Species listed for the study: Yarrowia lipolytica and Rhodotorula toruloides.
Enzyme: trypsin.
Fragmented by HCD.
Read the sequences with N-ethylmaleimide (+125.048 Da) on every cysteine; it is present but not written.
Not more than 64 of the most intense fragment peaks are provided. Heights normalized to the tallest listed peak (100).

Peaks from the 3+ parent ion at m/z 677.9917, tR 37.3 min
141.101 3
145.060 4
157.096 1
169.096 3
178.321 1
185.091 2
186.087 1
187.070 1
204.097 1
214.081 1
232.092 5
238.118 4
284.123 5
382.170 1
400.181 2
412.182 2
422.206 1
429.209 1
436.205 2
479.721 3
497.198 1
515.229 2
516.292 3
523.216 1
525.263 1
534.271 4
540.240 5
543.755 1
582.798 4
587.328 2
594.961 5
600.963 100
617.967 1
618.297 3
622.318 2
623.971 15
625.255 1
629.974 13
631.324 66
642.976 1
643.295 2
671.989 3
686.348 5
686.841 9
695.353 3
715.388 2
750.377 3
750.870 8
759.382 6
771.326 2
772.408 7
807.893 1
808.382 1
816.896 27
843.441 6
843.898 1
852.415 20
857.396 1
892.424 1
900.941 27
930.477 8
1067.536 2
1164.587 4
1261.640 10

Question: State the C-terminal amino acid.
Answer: F, phenylalanine.

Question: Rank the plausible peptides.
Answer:
1) SGSPADQQPPHSAGGAAPRPF (99%)

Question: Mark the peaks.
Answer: y18+++ 600.963 | y13++ 631.324 | y16++ 816.896 | y18++ 900.941 | y17++ 852.415 | y19+++ 629.974 | y13 1261.640 | y14-NH3++ 686.841 | y10 930.477 | y15-NH3++ 750.870 | y8 772.408 | y9 843.441 | y15++ 759.382 | b3 232.092 | y14-H2O++ 686.348 | internal PADQQ 540.240 | internal PAD 284.123 | y12 1164.587 | b2 145.060 | y11++ 534.271 | y12++ 582.798 | prec-H2O+++ 671.989 | y4 516.292 | y14++ 695.353 | internal PA-CO 141.101 | internal PA 169.096 | y15-H2O++ 750.377 | y7 715.388 | internal PADQ 412.182 | b8 771.326 | y11 1067.536 | y5 587.328 | y13-H2O++ 622.318 | internal SP 185.091 | b5 400.181 | y17-NH3++ 843.898 | internal AGG 186.087 | b6-H2O 497.198 | internal SP-CO 157.096 | y18-NH3++ 892.424 | y16-NH3++ 808.382 | a3 204.097 | internal AD 187.070 | b3-H2O 214.081 | b5-H2O 382.170 | b7-H2O 625.255 | y11-H2O++ 525.263 | y16-H2O++ 807.893